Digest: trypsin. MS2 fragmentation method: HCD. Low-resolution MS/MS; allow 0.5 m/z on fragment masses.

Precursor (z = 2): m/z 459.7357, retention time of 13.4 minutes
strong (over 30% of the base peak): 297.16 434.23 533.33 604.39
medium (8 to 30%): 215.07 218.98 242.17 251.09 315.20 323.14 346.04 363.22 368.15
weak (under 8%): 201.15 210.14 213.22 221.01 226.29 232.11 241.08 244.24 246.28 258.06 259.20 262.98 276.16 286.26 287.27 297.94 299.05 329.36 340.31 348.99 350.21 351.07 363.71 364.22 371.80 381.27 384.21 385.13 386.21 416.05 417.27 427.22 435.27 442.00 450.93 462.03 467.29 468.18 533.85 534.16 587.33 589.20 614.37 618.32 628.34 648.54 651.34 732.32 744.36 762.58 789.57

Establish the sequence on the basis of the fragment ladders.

Taking the precursor at m/z 459.7357 with its charge of 2+, we get a neutral mass of 917.457 Da.

With water plus a proton (19.018) as the starting point, the y ladder from the C-terminus reads:
y2 276.16: +257.14 = a gap consistent with A + W, or C(+57.02) + P, or E + K/Q, or R + T
y3 363.22: +87.06 = S
y4 434.23: +71.01 = A
y5 533.33: +99.10 = V
y6 604.39: +71.06 = A
Mass difference, last y ion to MH+: 314.07 = a gap consistent with K/Q + W

b series, read from the N-terminus, beginning at a proton (1.007):
b ion 315.20: +314.19 = a gap consistent with K/Q + W
b ion 386.21: +71.01 = A
b ion 744.36: +358.15 = a gap of unknown composition
From the last b ion to the whole peptide (MH+ - H2O): 156.09 = R

b 744.36 plus y 276.16 differs from the neutral mass plus two protons by 101.05 = T

Combined: (314.19 Da)AVASTR. These steps give only the mass of each gap.

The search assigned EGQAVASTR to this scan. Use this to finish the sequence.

314.19 = EGQ (calculated 314.123)
Peptide mass: 917.457 Da (calculated).

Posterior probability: 99%
Peak annotations: {"259.20": "y(2)-NH3+", "276.16": "y(2)+", "287.27": "a(3)+", "297.16": "b(3)-H2O+", "315.20": "b(3)+", "363.22": "y(3)+", "368.15": "b(4)-H2O+", "386.21": "b(4)+", "417.27": "y(4)-NH3+", "434.23": "y(4)+", "435.27": "y(4)+ isotope", "467.29": "b(5)-H2O+", "533.33": "y(5)+", "587.33": "y(6)-NH3+", "604.39": "y(6)+", "744.36": "b(8)+"}